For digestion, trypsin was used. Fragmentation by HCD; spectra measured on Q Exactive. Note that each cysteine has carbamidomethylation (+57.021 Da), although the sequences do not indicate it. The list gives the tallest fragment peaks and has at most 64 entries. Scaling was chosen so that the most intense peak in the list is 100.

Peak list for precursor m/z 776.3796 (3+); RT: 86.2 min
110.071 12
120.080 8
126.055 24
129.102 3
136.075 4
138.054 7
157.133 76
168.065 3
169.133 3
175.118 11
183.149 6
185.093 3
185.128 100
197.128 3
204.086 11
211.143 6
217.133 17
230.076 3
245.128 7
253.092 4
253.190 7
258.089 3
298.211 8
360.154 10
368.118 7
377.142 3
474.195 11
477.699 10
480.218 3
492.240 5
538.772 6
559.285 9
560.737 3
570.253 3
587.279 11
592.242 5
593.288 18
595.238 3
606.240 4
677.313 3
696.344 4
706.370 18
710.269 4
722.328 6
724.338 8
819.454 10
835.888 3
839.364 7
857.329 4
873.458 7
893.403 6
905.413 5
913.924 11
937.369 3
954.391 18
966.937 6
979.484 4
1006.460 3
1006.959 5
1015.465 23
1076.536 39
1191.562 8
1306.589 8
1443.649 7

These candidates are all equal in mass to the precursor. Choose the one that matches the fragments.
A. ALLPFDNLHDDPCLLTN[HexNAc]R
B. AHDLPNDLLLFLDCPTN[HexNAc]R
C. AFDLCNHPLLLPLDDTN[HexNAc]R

A
Counting the matched b and y ions gives 18 for A, 3 for B and 3 for C.

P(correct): 90%
Peak labels:
mz,ion
185.13,b2+
157.13,a2+
1076.54,y7+
1015.47,y15++
593.29,y3+
706.37,y4+
217.13,internal PF-CO
110.07,imm(H)
175.12,y1+
474.20,internal PFDN
587.28,y8-H2O++
360.15,internal PFD
819.45,y5+
298.21,b3+
724.34,internal PFDNLH
120.08,imm(F)
1306.59,y9+
1191.56,y8+
245.13,internal PF
1443.65,y10+
368.12,internal HDD
966.94,y14++
722.33,y10++
538.77,y7++
183.15,internal LP-CO
893.40,y13++
211.14,internal LP
1006.96,y15-NH3++
492.24,y2+
253.09,internal HD
979.48,y6+
258.09,internal PC
835.89,y12++
677.31,y15+++
377.14,internal FDN
480.22,internal DNLH
230.08,internal DN
1006.46,y15-H2O++